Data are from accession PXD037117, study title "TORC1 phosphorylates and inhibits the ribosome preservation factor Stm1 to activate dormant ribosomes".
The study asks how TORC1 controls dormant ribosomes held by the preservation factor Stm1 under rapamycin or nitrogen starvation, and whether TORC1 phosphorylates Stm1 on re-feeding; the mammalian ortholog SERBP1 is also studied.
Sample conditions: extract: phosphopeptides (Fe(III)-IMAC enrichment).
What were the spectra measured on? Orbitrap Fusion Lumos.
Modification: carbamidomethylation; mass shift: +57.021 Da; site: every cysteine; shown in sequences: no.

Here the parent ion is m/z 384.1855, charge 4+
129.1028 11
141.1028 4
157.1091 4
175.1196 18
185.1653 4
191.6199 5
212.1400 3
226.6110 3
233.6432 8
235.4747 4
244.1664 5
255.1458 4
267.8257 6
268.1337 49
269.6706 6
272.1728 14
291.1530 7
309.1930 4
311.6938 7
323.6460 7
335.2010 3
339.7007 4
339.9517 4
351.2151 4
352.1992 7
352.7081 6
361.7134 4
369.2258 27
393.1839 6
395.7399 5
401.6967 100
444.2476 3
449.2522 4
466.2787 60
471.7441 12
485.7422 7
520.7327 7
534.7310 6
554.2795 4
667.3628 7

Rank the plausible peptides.
RRRS(ph)PS(ph)PAPPPR (99%)

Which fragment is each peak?
401.70 b6-H3PO4(2+), 466.28 y4, 369.23 y3, 175.12 y1, 272.17 y2, 233.64 y4(2+), 485.74 b8-H3PO4(2+), 352.20 y3-NH3, 269.67 b4-H3PO4(2+), 534.73 b8(2+), 449.25 y4-NH3, 255.15 y2-NH3, 157.11 b2(2+), 351.22 y3-H2O

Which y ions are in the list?
y1, y2, y3 and y4.

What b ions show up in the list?
b2 and b8.

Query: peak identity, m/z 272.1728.
At m/z 272.1728: y2, corresponding to the last 2 residues (PR), charge 1+.